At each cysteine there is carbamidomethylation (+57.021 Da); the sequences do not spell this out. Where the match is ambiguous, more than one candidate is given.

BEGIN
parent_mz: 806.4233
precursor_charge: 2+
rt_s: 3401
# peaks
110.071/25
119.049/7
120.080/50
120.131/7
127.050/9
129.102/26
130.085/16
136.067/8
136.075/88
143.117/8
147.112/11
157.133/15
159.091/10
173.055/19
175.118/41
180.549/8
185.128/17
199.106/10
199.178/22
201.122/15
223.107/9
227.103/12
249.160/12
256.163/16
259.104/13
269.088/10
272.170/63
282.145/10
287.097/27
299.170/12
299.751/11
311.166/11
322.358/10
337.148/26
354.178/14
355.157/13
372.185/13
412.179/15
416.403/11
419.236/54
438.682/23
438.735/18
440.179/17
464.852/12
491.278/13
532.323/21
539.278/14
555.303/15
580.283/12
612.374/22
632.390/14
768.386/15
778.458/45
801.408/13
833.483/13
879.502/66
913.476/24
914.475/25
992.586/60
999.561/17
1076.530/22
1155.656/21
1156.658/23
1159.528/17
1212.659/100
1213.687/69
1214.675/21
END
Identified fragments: y1 +R 175.118 | y2 +P 272.170 | y3 +F 419.236 | y4 +L 532.323 | y6 +FV 778.458 | y7 +T 879.502 | y8 +I 992.586 | y9 +Y 1155.656 | y10 +G 1212.659 | b2 +GD 173.055 | b3 +N 287.097 | b3-H2O 269.088 | b5-NH3 440.179 | a3 259.104 | imm F 120.080 | imm Y 136.075 | y9 M+1 1156.658
Interpretation: GDNIGYITFVLFPR
Estimated confidence: 99%
Also possible: none
Mods: none
Molecular formula: C77H114N18O20
Calculated mass: 1610.8457 Da
Error: -8.5 ppm
Bonds covered: 11 of 13

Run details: The sample material stems from Homo sapiens. Peptide fragmentation: HCD.